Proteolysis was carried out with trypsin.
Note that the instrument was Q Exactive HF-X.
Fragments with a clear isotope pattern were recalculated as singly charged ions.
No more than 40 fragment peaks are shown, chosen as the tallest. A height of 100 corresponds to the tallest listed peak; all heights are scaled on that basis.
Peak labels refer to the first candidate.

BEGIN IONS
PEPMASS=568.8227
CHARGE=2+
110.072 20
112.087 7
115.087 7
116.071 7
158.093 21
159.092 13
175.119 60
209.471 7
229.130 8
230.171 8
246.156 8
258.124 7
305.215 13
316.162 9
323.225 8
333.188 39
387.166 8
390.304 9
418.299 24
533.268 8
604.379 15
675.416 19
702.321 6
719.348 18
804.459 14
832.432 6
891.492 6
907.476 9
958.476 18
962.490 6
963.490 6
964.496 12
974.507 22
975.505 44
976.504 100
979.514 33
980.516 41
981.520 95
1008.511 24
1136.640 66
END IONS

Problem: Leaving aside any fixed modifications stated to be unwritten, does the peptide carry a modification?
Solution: Yes. Mods: a TMTpro tag on the N-terminus.

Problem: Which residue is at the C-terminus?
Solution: R (arginine).

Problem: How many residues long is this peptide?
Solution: 7 residues long.

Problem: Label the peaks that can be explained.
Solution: 175.119: y1, 246.156: y2, 333.188: y3, 533.268: y5, 719.348: y6, 418.299: b1, 604.379: b2, 675.416: b3, 804.459: b4, 891.492: b5, 158.093: y1-NH3, 229.130: y2-NH3, 316.162: y3-NH3, 702.321: y6-NH3, 390.304: a1, 1136.640: parent, 387.166: internal WAE, 112.087: imm(R-NH3), 159.092: imm(W), 305.215: whole tag

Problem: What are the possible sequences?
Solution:
- (+304.21)-LWAESAR (confidence 0.99)

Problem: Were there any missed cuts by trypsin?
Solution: Zero missed sites.

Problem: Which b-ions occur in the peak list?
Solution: b1, b2, b3, b4 and b5.